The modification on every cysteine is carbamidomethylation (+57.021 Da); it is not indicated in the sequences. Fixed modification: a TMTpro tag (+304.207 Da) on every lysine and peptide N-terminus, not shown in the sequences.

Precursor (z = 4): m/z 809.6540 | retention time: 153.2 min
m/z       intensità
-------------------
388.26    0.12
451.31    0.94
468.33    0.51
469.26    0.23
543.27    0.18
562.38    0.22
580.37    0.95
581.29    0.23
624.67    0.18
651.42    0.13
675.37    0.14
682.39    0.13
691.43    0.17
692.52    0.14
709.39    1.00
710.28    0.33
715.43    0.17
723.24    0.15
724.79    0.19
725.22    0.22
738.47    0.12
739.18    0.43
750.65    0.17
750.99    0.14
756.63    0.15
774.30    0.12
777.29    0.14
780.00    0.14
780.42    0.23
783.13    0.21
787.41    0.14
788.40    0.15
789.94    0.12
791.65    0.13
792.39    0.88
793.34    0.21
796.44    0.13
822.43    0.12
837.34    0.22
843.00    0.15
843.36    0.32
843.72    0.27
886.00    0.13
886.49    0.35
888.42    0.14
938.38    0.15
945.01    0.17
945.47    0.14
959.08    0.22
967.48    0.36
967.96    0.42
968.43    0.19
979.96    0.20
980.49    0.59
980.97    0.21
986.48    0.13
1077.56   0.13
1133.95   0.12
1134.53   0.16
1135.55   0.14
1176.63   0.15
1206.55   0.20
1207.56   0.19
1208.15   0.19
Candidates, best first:
#1 QELIECVANSDEQLGEM[Oxidation]FLEEK (99%)
Modifications: oxidation on M17; Elemental formula: C126[13C]14H225N29[15N]4O49S2; Error: -1.6 ppm; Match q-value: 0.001; Measured neutral mass: 3234.587 Da; Residues whose order the peaks leave open: Q1-L3, E5-C6, A8-L14, G15-M17
Fragment assignments: [(451.31, "y1+"), (562.38, "b2+ or y2-H2O+"), (580.37, "y2+"), (581.29, "y2+ isotope"), (675.37, "b3+"), (691.43, "y3-H2O+"), (709.39, "y3+"), (710.28, "y3+ isotope"), (788.40, "b4+"), (822.43, "y4+"), (967.96, "b14++"), (1077.56, "b6+"), (1133.95, "b17++"), (1176.63, "b7+")]

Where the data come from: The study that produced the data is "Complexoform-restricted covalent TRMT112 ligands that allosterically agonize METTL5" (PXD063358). Species of origin: Homo sapiens. Protein cleavage by trypsin. Fragment ions were generated by CID. Expect fragment mass errors of up to 0.5 m/z.